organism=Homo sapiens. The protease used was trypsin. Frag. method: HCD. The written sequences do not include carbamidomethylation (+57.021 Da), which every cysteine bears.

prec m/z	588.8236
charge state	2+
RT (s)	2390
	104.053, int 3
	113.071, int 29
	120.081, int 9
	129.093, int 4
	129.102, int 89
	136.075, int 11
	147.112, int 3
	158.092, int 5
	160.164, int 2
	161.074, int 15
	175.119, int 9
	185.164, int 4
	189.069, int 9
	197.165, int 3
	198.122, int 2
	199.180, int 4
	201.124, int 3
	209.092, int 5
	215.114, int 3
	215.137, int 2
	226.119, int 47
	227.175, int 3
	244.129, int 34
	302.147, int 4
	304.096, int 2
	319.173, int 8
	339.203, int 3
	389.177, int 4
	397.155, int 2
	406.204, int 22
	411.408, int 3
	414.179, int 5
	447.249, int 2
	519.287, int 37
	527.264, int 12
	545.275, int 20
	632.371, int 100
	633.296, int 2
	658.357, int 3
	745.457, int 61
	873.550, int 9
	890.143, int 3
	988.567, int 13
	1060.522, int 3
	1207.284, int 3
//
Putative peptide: GMDKILLSSGR
Confidence: 99%
Mass error: -0.5 ppm
Share of listed intensity explained: 61%
Backbone bonds with an ion: 8 of 10
Protein: T-complex protein 1 subunit beta (CCT2, P78371)
Residues: 47-57
Residues the ladder does not order: G1-M2, S9-G10
Explained peaks: 104.053 = immonium M | 158.092 = y1-NH3 | 161.074 = a2 | 175.119 = y1 | 189.069 = b2 | 199.180 = internal-IL-CO | 201.124 = internal-LS | 215.114 = y2-NH3 | 227.175 = internal-IL | 244.129 = internal-DK | 302.147 = y3-NH3 | 304.096 = b3 | 319.173 = y3 | 389.177 = y4-NH3 | 406.204 = y4 | 414.179 = b4-H2O | 519.287 = y5 | 527.264 = b5-H2O | 545.275 = b5 | 632.371 = y6 | 658.357 = b6 | 745.457 = y7 | 873.550 = y8